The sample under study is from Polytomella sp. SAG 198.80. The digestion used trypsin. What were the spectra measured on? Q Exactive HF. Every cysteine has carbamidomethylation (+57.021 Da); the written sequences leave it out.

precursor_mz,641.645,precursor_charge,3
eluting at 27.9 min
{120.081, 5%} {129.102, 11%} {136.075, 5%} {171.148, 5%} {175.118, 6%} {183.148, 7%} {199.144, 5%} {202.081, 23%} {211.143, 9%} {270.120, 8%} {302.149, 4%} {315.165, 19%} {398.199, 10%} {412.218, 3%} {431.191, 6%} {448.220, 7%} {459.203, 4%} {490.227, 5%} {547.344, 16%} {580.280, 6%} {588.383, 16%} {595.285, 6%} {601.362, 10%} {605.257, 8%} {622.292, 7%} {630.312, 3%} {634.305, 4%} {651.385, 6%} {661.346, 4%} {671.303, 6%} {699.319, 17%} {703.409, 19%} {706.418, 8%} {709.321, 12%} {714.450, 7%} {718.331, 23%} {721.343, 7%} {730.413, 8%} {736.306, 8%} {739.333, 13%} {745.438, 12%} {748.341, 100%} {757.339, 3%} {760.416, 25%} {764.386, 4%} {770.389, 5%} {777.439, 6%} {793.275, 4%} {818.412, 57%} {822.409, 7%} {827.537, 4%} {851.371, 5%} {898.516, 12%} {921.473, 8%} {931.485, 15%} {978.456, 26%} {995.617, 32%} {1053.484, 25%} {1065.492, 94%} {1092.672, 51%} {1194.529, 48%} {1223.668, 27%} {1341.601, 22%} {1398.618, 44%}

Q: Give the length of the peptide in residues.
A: 17 residues in total.

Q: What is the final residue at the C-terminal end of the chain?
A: R, arginine.

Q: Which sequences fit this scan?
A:
1) SNLLPGFESCDDATIKR (confidence 99%)

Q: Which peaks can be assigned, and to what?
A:
748.341,y13 2+
1065.492,y9
1194.529,y10
1398.618,y12
978.456,y8
202.081,b2
1341.601,y11
315.165,b3
703.409,y6
588.383,y5
739.333,y13-H2O 2+
211.143,int(LP)
183.148,int(LP-CO)
175.118,y1
431.191,int(PGFE)
671.303,y11 2+
120.081,imm(F)
302.149,int(PGF)

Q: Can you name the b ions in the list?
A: b2 and b3.

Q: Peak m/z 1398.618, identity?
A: The ion y12 gives the peak at m/z 1398.618; it corresponds to the last 12 residues (GFESCDDATIKR), charge 1+.

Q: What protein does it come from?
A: CRAL-TRIO domain-containing protein (PPAR00522_LOCUS8850, A0A7S0UYL0, Polytomella parva), residues 33 to 49.

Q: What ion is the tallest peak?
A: m/z 748.341 is assigned as y13 2+, that is, the last 13 residues (PGFESCDDATIKR), charge 2+.